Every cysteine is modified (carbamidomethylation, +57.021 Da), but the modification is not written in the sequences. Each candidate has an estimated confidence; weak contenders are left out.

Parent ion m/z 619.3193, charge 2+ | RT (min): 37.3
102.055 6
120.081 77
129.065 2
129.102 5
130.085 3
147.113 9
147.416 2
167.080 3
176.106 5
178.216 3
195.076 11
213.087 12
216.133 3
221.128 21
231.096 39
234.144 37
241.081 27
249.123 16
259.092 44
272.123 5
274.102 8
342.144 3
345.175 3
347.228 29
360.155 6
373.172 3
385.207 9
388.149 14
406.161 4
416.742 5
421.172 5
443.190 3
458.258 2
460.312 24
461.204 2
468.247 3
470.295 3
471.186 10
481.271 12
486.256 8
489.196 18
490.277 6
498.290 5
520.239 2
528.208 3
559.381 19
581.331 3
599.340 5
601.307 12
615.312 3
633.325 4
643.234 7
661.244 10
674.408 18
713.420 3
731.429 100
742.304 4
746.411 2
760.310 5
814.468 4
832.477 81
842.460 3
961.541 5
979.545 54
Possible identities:
1. EEFTGDVLLSK	99%
PTMs: none
Formula: C55H88N12O20
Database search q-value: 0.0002
Residues whose order the peaks leave open: none
Identified fragments: 731.429 = y7 | 832.477 = y8 | 120.081 = imm F | 979.545 = y9 | 259.092 = b2 | 231.096 = a2 | 234.144 = y2 | 347.228 = y3 | 241.081 = b2-H2O | 460.312 = y4 | 221.128 = int. FT-CO | 559.381 = y5 | 489.196 = b4-H2O | 674.408 = y6 | 249.123 = int. FT | 388.149 = b3-H2O | 481.271 = y9-H2O²⁺ | 661.244 = b6-H2O | 147.113 = y1 | 385.207 = int. GDVL | 274.102 = int. TGD | 102.055 = a1 | 490.277 = y9²⁺ | 416.742 = y8²⁺ | 129.102 = y1-H2O | 272.123 = int. GDV | 760.310 = b7-H2O | 421.172 = int. FTGD | 961.541 = y9-H2O | 814.468 = y8-H2O | 406.161 = b3 | 713.420 = y7-H2O | 216.133 = y2-H2O | 373.172 = int. TGDV | 130.085 = y1-NH3

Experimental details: Experimental condition: run type: standard; material: synthetic tryptic peptide pool. Mass spectrometer: Orbitrap Fusion ETD. Fragmentation method: HCD. Origin: chemical peptide synthesis.